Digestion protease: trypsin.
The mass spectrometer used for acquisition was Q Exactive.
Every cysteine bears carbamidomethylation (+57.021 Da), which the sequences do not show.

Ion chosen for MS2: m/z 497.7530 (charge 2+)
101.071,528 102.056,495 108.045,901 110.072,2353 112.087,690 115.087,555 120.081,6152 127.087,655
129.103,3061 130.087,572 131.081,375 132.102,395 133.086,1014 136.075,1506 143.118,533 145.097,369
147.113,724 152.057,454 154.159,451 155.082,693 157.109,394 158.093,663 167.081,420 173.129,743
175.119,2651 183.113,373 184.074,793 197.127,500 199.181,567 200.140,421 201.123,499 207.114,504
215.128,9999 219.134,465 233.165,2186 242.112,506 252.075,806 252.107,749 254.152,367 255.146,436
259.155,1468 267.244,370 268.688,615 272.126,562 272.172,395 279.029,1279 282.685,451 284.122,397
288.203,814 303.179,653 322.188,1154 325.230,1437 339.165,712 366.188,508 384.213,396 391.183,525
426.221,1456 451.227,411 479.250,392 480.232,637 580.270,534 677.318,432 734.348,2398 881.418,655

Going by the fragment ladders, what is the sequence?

Precursor (2+) at m/z 497.7530: neutral mass 993.491 Da.

Here is the y series, read from the C-terminus and starting from water plus a proton (19.018):
y1 175.119: +156.101 = R
y2 322.188: +147.069 = F
y3 451.227: +129.039 = E
y4 580.270: +129.043 = E
y5 677.318: +97.048 = P
y6 734.348: +57.030 = G
y7 881.418: +147.070 = F
Interval from the last y ion to the full peptide (MH+): 113.08 = L/I

LFGPEEFR, calculated mass 993.492 Da, is the peptide that was matched. The mass differences alone cannot distinguish L from I.

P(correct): 0.99
Fragment ions:
m/z 102.056: Imm-E
m/z 112.087: Imm-R-NH3
m/z 120.081: Imm-F
m/z 157.109: y1-H2O
m/z 158.093: y1-NH3
m/z 175.119: y1
m/z 233.165: a2
m/z 284.122: GPE internal
m/z 322.188: y2
m/z 339.165: y5++
m/z 451.227: y3
m/z 580.270: y4
m/z 677.318: y5
m/z 734.348: y6
m/z 881.418: y7